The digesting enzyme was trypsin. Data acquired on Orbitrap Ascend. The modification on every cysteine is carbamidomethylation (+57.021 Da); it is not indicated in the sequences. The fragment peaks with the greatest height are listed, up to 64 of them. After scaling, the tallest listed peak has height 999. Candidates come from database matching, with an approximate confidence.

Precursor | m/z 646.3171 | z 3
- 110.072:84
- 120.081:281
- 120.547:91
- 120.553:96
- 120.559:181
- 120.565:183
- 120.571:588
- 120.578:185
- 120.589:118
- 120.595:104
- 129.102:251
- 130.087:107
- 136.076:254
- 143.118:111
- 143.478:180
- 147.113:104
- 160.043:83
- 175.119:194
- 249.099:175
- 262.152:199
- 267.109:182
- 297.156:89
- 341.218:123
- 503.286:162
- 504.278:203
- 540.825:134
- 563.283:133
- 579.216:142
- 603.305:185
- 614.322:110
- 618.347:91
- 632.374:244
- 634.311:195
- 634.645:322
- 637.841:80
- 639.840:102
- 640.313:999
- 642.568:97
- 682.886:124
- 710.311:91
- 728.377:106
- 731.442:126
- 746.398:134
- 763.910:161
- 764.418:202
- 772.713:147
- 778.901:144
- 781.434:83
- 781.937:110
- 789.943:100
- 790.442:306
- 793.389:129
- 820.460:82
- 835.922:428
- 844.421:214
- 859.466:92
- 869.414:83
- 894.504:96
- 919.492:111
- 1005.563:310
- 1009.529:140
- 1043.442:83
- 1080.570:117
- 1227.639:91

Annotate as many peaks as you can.
175.119 is y1 +R, 262.152 is y2 +S, 504.278 is y4 +LE, 632.374 is y5 +K, 731.442 is y6 +V, 894.504 is y7 +Y, 1009.529 is y8 +D, 1080.570 is y9 +A, 1227.639 is y10 +F, 614.322 is y10++, 728.377 is y12++ +DL, 778.901 is y13++ +T, 835.922 is y14++ +N, 603.305 is y15+++ +H, 267.109 is b2 +EH, 710.311 is b6, 1043.442 is b9 +FAD, 249.099 is b2-H2O, 579.216 is b5-H2O, 640.313 is p-H2O+++, 110.072 is imm. H, 120.081 is imm. F, 136.076 is imm. Y

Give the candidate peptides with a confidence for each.
1. EHNTDLFADYVKLESR	high, 99%